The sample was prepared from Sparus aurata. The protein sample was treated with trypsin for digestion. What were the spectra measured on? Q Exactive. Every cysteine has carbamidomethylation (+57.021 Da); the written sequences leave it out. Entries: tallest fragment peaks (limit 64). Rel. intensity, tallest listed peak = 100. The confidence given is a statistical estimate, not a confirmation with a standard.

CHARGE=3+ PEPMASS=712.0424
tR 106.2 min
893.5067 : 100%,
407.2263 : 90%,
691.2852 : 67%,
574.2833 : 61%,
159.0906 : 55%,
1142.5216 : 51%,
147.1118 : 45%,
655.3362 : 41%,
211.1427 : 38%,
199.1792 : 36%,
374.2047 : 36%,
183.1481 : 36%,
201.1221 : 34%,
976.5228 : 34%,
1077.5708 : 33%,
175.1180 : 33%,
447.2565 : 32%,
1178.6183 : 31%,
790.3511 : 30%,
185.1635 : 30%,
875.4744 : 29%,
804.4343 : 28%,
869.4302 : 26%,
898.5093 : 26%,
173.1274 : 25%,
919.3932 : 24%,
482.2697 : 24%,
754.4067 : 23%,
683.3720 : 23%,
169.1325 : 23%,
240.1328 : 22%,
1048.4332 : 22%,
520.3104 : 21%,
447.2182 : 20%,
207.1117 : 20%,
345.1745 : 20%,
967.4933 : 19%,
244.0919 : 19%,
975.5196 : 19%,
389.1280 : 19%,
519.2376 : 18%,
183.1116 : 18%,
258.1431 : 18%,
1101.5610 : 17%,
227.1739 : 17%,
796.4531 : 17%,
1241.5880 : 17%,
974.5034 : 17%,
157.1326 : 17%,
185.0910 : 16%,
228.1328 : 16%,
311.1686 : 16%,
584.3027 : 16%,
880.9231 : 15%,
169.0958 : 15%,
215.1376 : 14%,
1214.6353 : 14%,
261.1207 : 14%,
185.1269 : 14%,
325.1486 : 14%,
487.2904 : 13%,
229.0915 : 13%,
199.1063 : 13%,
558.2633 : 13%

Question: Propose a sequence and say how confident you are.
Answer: KSEPAAAVDSADVPLYLPYK
Confidence in the match: 0.99

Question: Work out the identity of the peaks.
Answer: y1 147.1118, b2-17 199.1063, int(PAA) 240.1328, int(PAAA) 311.1686, b3 345.1745, int(PLY) 374.2047, int(DSAD) 389.1280, y3 407.2263, y7^2+ 447.2565, int(PLYL) 487.2904, y4 520.3104, b6 584.3027, b7 655.3362, y5 683.3720, b8 754.4067, y6 796.4531, b9 869.4302, y7 893.5067, b12 1142.5216, b13 1241.5880
Likely co-fragmented peptide: VLKPNFGAAWEEVGDENEK, charge 3, m/z 711.35; its peaks: y4 519.2376, y6 691.2852, y7 790.3511, b9 898.5093, y8 919.3932, y9 1048.4332